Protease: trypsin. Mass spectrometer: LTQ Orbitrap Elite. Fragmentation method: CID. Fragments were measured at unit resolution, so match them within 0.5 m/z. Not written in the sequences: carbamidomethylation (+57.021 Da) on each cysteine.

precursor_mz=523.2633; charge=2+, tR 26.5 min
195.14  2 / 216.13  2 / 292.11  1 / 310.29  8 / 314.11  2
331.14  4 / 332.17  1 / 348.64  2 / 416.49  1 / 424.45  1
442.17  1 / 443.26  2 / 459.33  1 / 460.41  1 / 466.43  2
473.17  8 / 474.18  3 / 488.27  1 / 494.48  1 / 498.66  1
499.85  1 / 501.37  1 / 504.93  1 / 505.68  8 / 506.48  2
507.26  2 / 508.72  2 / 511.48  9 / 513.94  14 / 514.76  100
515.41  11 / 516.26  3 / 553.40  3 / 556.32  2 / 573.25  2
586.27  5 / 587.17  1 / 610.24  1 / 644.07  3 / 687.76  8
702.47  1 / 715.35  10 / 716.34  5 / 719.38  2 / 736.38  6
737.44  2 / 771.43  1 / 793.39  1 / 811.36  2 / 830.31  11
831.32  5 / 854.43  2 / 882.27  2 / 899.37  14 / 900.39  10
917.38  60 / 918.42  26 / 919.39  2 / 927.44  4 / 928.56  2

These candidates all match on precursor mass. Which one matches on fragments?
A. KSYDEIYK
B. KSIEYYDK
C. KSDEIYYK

C: KSDEIYYK. Per candidate, the matched b and y ions number 8 for A, 5 for B and 13 for C.

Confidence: firm
Assigned peaks:
310.29 y2
331.14 b3
473.17 y3
474.18 y3 M+1
513.94 p-18^2
556.32 b5-17
573.25 b5
586.27 y4
587.17 y4 M+1
715.35 y5
716.34 y5 M+1
719.38 b6-17
736.38 b6
737.44 b6 M+1
830.31 y6
831.32 y6 M+1
882.27 b7-17
899.37 b7
917.38 y7
918.42 y7 M+1